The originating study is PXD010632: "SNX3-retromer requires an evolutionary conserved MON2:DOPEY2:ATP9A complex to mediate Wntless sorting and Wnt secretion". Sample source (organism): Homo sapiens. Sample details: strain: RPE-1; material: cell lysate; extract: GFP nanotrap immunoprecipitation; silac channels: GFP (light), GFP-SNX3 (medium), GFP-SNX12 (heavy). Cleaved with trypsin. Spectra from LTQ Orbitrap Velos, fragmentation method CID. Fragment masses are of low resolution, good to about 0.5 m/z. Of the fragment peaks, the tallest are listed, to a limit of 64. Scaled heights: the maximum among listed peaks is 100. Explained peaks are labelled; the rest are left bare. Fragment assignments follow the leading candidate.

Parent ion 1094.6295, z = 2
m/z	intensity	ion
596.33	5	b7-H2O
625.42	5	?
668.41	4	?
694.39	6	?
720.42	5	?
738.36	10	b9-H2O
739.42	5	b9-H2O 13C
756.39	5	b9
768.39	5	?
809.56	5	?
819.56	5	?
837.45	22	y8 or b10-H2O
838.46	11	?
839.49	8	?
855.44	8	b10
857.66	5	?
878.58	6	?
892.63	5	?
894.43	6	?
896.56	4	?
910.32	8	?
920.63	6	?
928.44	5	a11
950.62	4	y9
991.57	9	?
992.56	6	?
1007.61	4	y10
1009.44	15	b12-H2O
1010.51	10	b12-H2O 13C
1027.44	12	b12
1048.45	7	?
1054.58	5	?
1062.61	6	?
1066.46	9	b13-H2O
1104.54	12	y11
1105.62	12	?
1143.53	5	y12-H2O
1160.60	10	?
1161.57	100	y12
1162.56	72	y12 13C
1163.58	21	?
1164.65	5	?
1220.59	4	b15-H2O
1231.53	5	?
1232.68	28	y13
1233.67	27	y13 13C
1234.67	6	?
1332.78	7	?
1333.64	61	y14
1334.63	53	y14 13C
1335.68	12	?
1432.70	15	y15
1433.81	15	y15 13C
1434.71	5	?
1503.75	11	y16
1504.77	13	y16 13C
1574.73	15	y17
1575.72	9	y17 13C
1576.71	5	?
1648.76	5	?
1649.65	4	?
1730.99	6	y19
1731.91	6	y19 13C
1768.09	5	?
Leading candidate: LSGTVGVAAVTAGPGLTNTVTAVK(+4.03)
Estimated confidence: strong
PTMs: a SILAC label on K24; Formula: C95H162[2H]4N26O32; Precursor mass error: +1.5 ppm; Explained intensity: 71%; Bond coverage: 10 of 23; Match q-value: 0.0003; Species: Homo sapiens; Observed mass: 2187.244 Da